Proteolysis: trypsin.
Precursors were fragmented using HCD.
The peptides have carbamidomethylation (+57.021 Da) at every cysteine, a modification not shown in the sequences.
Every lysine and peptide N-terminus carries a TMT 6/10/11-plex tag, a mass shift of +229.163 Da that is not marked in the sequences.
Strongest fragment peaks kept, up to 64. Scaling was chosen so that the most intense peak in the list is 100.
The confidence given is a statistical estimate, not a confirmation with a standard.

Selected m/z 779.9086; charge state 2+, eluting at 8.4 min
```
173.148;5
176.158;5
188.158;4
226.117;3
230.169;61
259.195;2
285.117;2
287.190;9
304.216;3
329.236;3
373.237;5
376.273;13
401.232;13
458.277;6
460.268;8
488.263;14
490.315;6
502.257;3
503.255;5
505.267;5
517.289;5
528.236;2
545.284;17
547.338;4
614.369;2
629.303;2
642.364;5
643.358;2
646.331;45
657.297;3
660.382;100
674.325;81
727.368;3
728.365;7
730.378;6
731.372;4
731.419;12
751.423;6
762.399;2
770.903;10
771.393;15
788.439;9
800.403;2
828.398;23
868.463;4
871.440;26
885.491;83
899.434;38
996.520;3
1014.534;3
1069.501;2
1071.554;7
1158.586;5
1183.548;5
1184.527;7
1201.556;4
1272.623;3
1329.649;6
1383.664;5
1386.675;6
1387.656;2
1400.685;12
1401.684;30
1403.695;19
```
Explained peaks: int. PGA (226.117); whole tag (230.169); a1 (259.195); int. P(ox)GN (285.117); b1 (287.190); a2 (373.237); y1 (376.273); b2 (401.232); a3 (460.268); b3 (488.263); y2 (490.315); a4 (517.289); b4 (545.284); y3 (547.338); y4-NH3 (643.358); a5 (646.331); b5-NH3 (657.297); y4 (660.382); b5 (674.325); y5 (731.419); prec-H2O^2 (770.903); prec-NH3^2 (771.393); y6 (788.439); a7 (800.403); b7 (828.398); y7-NH3 (868.463); a8 (871.440); y7 (885.491); b8 (899.434); y8-H2O (996.520); y8 (1014.534); b10 (1069.501); y9 (1071.554); y10 (1158.586); b11 (1183.548); y11 (1272.623)
ID: GNSGEPGAP(ox)GNK
P(correct): 90%
Other candidates: n/a
Modified residues: oxidation on P9; Elemental formula: C59[13C]8H109N17[15N]2O23; Explained intensity: 79%; Residues the ladder does not order: none